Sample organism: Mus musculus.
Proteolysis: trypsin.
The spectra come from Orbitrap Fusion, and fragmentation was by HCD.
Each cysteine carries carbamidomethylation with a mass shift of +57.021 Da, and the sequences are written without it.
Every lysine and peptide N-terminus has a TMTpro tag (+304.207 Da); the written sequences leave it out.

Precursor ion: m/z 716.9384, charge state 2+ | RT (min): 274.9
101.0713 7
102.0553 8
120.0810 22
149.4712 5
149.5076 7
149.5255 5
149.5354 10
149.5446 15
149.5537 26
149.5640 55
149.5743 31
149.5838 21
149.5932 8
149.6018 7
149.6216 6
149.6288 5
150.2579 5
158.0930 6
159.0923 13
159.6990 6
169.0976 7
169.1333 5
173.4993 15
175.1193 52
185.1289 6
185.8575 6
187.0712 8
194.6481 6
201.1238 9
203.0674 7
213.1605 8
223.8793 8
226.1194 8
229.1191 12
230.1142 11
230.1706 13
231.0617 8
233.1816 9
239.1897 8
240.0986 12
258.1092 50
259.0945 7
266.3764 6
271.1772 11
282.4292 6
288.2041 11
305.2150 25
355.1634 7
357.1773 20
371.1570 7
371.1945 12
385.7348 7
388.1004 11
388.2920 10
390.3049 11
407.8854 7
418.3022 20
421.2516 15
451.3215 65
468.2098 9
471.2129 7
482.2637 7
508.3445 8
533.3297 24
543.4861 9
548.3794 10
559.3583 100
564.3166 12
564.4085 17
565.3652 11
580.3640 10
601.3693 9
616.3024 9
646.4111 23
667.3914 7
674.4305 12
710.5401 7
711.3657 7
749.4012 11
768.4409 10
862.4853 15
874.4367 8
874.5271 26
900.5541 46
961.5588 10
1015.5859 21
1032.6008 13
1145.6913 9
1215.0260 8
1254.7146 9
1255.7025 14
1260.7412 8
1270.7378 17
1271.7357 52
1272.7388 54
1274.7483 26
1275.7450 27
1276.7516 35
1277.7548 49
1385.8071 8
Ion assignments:
mz,ion
175.1193,y1
288.2041,y2
559.3583,y5
900.5541,y8
1015.5859,y9
418.3022,b1
533.3297,b2
646.4111,b3
874.5271,b5
961.5588,b6
1032.6008,b7
1145.6913,b8
158.0930,y1-17
271.1772,y2-17
390.3049,a1
305.2150,whole tag
Proposed sequence: IDILDSALLR (99%)
Chemical formula: C58[13C]7H114N14[15N]2O19
Calculated mass: 1431.8622 Da
Precursor error: +0.1 ppm
Explained intensity: 26%
Cleavages seen: 8 of 9